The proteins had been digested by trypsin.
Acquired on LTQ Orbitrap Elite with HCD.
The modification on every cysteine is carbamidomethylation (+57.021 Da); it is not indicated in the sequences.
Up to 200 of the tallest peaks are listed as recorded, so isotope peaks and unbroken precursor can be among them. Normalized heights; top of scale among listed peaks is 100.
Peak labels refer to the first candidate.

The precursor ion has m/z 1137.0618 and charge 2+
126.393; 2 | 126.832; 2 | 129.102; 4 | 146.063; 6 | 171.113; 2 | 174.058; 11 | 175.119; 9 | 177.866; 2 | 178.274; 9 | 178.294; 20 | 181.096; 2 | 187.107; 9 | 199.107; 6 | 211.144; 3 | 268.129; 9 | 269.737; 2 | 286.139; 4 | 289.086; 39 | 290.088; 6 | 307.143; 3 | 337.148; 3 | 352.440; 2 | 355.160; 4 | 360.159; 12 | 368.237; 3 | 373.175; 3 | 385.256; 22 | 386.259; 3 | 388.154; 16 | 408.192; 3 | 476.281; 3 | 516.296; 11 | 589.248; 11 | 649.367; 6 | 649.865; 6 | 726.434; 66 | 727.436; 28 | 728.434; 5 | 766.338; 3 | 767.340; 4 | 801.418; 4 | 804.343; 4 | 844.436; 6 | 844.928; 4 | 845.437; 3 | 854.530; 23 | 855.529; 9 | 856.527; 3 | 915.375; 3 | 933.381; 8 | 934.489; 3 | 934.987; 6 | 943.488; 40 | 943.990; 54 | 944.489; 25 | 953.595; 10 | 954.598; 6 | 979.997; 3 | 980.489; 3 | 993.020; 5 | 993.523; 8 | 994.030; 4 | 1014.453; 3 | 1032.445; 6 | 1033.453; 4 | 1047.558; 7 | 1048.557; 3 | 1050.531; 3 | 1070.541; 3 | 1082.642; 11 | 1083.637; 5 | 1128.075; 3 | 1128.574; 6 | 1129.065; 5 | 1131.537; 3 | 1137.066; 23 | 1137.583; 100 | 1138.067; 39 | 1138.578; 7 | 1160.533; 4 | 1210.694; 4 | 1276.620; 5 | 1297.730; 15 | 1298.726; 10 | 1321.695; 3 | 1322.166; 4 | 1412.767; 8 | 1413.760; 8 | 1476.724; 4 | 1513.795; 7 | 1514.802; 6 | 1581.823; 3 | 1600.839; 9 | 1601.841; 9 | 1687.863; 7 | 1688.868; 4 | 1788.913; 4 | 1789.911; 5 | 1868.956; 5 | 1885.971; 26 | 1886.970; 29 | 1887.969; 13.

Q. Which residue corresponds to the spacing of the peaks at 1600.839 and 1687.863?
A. The spacing of 87.024 matches serine (S), whose residue mass is 87.032.

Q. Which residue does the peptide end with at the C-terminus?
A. R = arginine.

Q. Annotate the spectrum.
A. 175.119 y1, 385.256 y3, 516.296 y4, 726.434 y6, 854.530 y7, 953.595 y8, 1082.642 y9, 1210.694 y10, 1297.730 y11, 649.367 y11++, 1412.767 y12, 1513.795 y13, 1600.839 y14, 1687.863 y15, 844.436 y15++, 1788.913 y16, 1885.971 y17, 943.488 y17++, 993.020 y18++, 1050.531 y19++, 174.058 b1, 289.086 b2, 388.154 b3, 1868.956 y17-NH3, 934.489 y17-H2O++, 146.063 a1, 360.159 a3, 1137.066 p++, 171.113 PT-CO internal, 181.096 PT-H2O internal, 199.107 PT internal, 211.144 PI internal, 268.129 PTS-H2O internal, 286.139 PTS internal, 373.175 PTSS internal, 589.248 PTSSTD internal, 290.088 b2 M+1, 386.259 y3 M+1, 649.865 y11++ M+1, 727.436 y6 M+1, 728.434 y6 M+2, 855.529 y7 M+1, 856.527 y7 M+2, 934.987 y17-H2O++ M+1, 943.990 y17++ M+1, 944.489 y17++ M+2, 954.598 y8 M+1, 993.523 y18++ M+1, 994.030 y18++ M+2, 1083.637 y9 M+1, 1298.726 y11 M+1, 1413.760 y12 M+1, 1514.802 y13 M+1, 1601.841 y14 M+1, 1688.868 y15 M+1, 1789.911 y16 M+1, 1886.970 y17 M+1, 1887.969 y17 M+2

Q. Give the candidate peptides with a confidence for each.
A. (+42.01)-MDVPTSSTDSQEVKPIMPIR
Confidence in the match: firm
Other candidates: none

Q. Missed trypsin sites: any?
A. No missed sites.

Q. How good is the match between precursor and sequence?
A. Theoretical m/z = 1137.0612, thus error = +0.5 ppm.